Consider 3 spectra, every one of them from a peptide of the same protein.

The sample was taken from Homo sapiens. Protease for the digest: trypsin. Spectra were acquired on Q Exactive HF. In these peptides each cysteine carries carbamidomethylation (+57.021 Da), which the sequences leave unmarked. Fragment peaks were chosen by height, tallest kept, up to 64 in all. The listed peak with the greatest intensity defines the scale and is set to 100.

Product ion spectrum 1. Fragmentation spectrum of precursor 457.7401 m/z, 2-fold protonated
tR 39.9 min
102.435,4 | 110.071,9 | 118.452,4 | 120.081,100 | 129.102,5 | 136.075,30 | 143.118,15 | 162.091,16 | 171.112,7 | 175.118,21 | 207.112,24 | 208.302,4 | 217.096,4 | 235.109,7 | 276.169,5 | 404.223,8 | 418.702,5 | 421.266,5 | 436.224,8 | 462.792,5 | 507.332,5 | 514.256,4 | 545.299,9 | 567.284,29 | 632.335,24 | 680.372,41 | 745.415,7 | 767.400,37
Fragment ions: 175.118 (y1 +R) | 276.169 (y2 +T) | 404.223 (y3 +Q) | 567.284 (y4 +Y) | 680.372 (y5 +L) | 767.400 (y6 +S) | 235.109 (b2 +FS) | 217.096 (b2-18) | 207.112 (a2) | 120.081 (imm. F) | 136.075 (imm. Y)
Best hit: FSLYQTR [very high, 99%]

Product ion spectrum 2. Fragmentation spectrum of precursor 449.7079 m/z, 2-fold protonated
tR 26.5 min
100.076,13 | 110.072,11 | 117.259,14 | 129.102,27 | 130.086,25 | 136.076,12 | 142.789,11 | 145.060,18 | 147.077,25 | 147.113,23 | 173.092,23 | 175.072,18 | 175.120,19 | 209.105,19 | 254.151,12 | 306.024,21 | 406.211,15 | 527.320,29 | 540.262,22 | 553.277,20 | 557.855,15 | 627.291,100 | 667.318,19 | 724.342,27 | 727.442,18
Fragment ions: 175.120 (y1 +R) | 540.262 (y4 +YAM) | 627.291 (y5 +S) | 724.342 (y6 +P) | 175.072 (b2 +SS) | 147.077 (a2) | 136.076 (imm. Y)
Best hit: SSPSYAMR [high, 85%] or GSSNFCVK [very low, 5%]

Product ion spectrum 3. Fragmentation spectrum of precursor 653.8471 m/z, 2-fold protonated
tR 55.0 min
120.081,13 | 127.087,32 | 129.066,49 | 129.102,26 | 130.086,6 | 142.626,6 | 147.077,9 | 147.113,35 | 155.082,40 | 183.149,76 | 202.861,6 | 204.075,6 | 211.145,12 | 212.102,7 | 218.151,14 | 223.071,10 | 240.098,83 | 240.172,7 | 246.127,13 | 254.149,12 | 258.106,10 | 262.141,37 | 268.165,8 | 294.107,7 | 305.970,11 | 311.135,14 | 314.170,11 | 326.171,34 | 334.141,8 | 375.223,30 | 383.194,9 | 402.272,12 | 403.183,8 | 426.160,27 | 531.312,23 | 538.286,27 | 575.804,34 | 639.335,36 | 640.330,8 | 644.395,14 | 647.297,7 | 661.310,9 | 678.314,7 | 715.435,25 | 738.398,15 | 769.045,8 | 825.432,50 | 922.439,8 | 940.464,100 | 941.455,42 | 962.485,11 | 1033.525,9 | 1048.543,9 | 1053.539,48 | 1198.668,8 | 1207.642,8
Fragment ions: 147.113 (y1 +K) | 262.141 (y2 +D) | 375.223 (y3 +L) | 538.286 (y4 +Y) | 639.335 (y5 +T) | 738.398 (y6 +V) | 825.432 (y7 +S) | 940.464 (y8 +D) | 1053.539 (y9 +L) | 575.804 (y10(2+) +P) | 254.149 (b3 +VGP) | 130.086 (y1-17) | 922.439 (y8-18) | 129.102 (a2) | 268.165 (internal GPL) | 326.171 (internal PLD) | 383.194 (internal GPLD) | 403.183 (internal DSVT)
Best hit: VGPLDSVTYLDK [very high, 99%]
Probably mixed in: EQADFALEALAK, charge 2, m/z 653.34; its peaks: 218.151 (y2) | 258.106 (b2) | 402.272 (y4) | 531.312 (y5) | 644.395 (y6) | 715.435 (y7)

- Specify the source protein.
  Nesprin-2 (SYNE2, Q8WXH0).